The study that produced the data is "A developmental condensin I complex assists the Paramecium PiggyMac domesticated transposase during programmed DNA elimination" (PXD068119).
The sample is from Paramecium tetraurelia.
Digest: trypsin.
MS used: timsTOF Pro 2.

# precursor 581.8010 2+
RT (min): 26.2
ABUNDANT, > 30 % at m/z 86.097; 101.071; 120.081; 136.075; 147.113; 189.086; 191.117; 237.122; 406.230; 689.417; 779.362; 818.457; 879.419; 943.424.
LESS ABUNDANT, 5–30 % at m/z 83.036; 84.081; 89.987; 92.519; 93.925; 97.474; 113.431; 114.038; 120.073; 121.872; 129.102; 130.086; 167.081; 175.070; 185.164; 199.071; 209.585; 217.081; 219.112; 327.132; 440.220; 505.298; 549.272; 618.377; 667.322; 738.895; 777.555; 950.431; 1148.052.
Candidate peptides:
1. DTQEALVATSK	99%
Modified residues: none
Theoretical neutral mass: 1161.5877 Da
Share of listed intensity explained: 43%
Precursor neutral mass: 1161.587 Da
Order not fixed by the main ion series: D1-T2, A8-S10
Labelled peaks: 147.113 -> y1 +K, 406.230 -> y4 +ATS, 505.298 -> y5 +V, 618.377 -> y6 +L, 689.417 -> y7 +A, 818.457 -> y8 +E, 217.081 -> b2 +DT, 129.102 -> y1-H2O, 130.086 -> y1-NH3, 199.071 -> b2-H2O, 327.132 -> b3-H2O, 189.086 -> a2, 84.081 -> immonium K-NH3, 86.097 -> immonium L/I, 101.071 -> immonium Q